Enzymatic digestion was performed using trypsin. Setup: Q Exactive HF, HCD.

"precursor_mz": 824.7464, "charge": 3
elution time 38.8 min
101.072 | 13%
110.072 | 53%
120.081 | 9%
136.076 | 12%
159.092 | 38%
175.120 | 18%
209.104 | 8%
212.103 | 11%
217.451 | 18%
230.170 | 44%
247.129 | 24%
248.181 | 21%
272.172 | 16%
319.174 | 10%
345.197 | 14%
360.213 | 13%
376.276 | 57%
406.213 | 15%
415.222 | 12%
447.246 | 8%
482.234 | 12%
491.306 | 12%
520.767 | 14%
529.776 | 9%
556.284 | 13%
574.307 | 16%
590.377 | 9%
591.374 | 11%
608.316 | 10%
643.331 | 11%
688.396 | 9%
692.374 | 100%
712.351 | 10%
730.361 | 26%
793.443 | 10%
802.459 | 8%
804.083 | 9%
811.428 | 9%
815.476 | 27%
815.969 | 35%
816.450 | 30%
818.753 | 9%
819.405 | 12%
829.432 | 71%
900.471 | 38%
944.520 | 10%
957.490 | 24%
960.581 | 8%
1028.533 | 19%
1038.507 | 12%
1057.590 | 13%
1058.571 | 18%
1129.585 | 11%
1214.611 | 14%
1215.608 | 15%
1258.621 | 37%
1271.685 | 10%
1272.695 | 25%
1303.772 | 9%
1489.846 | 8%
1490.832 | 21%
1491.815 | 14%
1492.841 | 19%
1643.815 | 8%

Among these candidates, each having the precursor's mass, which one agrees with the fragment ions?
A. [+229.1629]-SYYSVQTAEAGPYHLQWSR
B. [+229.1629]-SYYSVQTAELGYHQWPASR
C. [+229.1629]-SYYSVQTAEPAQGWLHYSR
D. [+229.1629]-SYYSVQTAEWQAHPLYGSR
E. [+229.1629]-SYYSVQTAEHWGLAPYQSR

D, peptide [+229.1629]-SYYSVQTAEWQAHPLYGSR. The b and y ions that match come to 10 for A, 9 for B, 9 for C, 14 for D and 9 for E.

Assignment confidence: high, 99%
Fragment annotation: immonium Q (101.072); immonium H (110.072); immonium Y (136.076); immonium W (159.092); y1+ (175.120); internal AH (209.104); intact tag (230.170); y3+ (319.174); y7-H2O++ (406.213); y7++ (415.222); y4+ (482.234); b3+ (643.331); y6+ (692.374); b4-H2O+ (712.351); b4+ (730.361); b5-H2O+ (811.428); b5+ (829.432); y8+ (900.471); b6+ (957.490); y9+ (1028.533); b8+ (1129.585); y10+ (1214.611); y10+ isotope (1215.608); b9+ (1258.621)